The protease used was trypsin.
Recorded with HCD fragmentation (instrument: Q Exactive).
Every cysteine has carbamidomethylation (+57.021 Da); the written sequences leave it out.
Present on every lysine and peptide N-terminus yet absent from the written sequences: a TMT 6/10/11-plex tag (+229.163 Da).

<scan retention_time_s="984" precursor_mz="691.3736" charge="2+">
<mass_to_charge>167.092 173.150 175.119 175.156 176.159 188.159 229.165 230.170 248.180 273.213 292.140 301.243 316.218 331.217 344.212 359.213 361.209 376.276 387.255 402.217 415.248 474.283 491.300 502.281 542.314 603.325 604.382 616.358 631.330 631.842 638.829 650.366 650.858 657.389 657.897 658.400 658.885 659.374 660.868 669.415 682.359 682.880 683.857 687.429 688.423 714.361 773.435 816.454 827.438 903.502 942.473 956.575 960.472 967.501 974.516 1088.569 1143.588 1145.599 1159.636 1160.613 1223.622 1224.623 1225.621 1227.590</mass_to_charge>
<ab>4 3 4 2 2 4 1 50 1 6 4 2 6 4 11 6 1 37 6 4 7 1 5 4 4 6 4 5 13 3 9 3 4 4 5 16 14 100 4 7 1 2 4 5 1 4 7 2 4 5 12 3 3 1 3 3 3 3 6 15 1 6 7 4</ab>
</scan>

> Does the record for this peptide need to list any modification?
Yes, the peptide bears oxidation on M5.

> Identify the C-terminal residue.
That is lysine (K).

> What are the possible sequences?
NASEM[+15.9949]IDK
Confidence: 99%

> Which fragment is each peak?
* 230.17 = whole tag
* 316.22 = a1
* 344.21 = b1
* 376.28 = y1
* 387.26 = a2
* 415.25 = b2
* 474.28 = a3
* 491.30 = y2
* 502.28 = b3
* 603.33 = a4
* 604.38 = y3
* 631.33 = b4
* 659.37 = precursor-CH4SO++
* 682.36 = precursor-H2O++
* 714.36 = b5-CH4SO
* 903.50 = y6-CH4SO
* 942.47 = b7-CH4SO
* 967.50 = y6

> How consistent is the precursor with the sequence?
Calculated m/z 691.3735 implies an error of +0.1 ppm.

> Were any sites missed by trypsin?
Zero.

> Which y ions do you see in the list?
y1, y2, y3 and y6.